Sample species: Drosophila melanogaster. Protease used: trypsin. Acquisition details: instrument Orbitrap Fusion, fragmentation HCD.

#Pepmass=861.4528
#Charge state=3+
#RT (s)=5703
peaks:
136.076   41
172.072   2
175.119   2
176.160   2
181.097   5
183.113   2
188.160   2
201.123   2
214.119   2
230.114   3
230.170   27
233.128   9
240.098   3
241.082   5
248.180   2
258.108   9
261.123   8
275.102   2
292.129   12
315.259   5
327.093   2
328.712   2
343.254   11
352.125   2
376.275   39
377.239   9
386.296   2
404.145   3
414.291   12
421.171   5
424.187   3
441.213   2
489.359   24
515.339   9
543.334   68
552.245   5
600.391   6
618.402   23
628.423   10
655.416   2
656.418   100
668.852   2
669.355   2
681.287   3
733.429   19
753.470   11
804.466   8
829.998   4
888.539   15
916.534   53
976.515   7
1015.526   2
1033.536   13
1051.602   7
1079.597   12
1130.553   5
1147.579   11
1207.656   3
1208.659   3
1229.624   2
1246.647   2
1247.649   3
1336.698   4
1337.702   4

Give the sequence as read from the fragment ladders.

From precursor m/z 861.4528 and charge 3+, the neutral mass comes to 2581.337 Da.

Beginning at water plus a proton (19.018), read the y ions from the C-terminus:
y1 376.275: +357.257 = K(+229.16)
y2 489.359: +113.084 = L/I
y3 618.402: +129.043 = E
y4 733.429: +115.027 = D
y5 804.466: +71.037 = A
y7 976.515: +172.049 = a gap that may be D + G (this step gives no order)
y8 1033.536: +57.021 = G
y9 1147.579: +114.043 = N
y10 1246.647: +99.068 = V
Last y -> MH+ (whole peptide): 1335.70 = an unassigned stretch

Beginning at a proton (1.007), read the b ions from the N-terminus:
b1 343.254: +342.247 = L/I with the terminal +229.16
b2 414.291: +71.037 = A
b3 543.334: +129.043 = E
b4 656.418: +113.084 = L/I
b5 753.470: +97.052 = P
b6 916.534: +163.064 = Y
b7 1079.597: +163.063 = Y
b8 1207.656: +128.059 = Q
b9 1336.698: +129.042 = E

These steps get as far as [TMT6plex]-LAELPYYQEVNG{172.049}ADELK[TMT6plex], leaving the gaps open. L is written for L/I.

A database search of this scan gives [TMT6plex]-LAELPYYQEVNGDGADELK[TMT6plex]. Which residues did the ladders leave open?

The gap of 172.049 is DG, calculated 172.048.
Calculated mass 2581.332 Da; observed 2581.337 Da.

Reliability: very high
Marked peaks: 136.076 immonium Y, 172.072 int. NG, 214.119 int. VN, 230.114 int. QE-CO, 230.170 tag ion, 233.128 int. PY-CO, 240.098 int. QE-H2O, 258.108 int. QE, 261.123 int. PY, 292.129 int. YQ, 315.259 a1, 343.254 b1, 376.275 y1, 386.296 a2, 414.291 b2, 421.171 int. YQE, 424.187 int. PYY, 489.359 y2, 515.339 a3, 543.334 b3, 552.245 int. PYYQ, 600.391 y3-H2O, 618.402 y3, 628.423 a4, 656.418 b4, 681.287 int. PYYQE, 733.429 y4, 753.470 b5, 804.466 y5, 888.539 a6, 916.534 b6, 976.515 y7, 1015.526 y8-H2O, 1033.536 y8, 1051.602 a7, 1079.597 b7, 1130.553 y9-NH3, 1147.579 y9, 1207.656 b8, 1208.659 b8 iso1, 1229.624 y10-NH3, 1246.647 y10, 1247.649 y10 iso1, 1336.698 b9, 1337.702 b9 iso1